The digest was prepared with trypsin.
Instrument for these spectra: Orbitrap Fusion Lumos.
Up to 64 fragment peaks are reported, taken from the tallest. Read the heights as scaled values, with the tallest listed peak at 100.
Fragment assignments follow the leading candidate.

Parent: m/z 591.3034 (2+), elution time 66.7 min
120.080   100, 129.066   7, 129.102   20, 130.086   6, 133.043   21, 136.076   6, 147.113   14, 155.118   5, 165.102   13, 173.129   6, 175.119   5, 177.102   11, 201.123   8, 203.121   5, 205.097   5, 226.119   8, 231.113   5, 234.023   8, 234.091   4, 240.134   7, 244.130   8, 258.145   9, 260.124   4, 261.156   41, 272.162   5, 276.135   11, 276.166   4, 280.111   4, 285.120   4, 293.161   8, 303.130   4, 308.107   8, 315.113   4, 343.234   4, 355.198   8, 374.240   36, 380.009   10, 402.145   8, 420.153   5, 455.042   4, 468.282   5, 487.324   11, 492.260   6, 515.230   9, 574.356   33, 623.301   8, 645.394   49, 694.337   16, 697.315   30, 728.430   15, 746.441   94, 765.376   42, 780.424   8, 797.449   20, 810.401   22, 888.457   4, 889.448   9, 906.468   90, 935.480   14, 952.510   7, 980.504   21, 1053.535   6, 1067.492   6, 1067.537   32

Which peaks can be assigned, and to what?
imm. F at 120.080; b2+ at 129.066; y1-H2O+ at 129.102; y1-NH3+ at 130.086; imm. C(cam) at 133.043; y1+ at 147.113; int SI-CO at 173.129; int GF-CO at 177.102; int SI at 201.123; int GF at 205.097; y2-NH3+ at 244.130; int TAS at 260.124; y2+ at 261.156; int ASI at 272.162; b3+ at 276.135; int FC[Carbamidomethyl]-CO at 280.111; int FC[Carbamidomethyl] at 308.107; y3+ at 374.240; int C[Carbamidomethyl]TAS at 420.153; y4+ at 487.324; y5+ at 574.356; y6+ at 645.394; y7-H2O+ at 728.430; y7+ at 746.441; y8-H2O+ at 888.457; y8-NH3+ at 889.448; y8+ at 906.468; y9+ at 1053.535

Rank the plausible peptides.
AGFC[Carbamidomethyl]TASILNK (near certain, 99%)

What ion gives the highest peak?
The annotation at m/z 120.080 is imm. F, which stands for the immonium ion of phenylalanine.

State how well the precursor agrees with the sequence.
The theoretical m/z is 591.3028, which gives an error of +1.0 ppm.

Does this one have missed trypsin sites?
No site was missed.

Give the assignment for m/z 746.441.
You are looking at y7+ at m/z 746.441, which corresponds to the last 7 residues (TASILNK), charge 1+.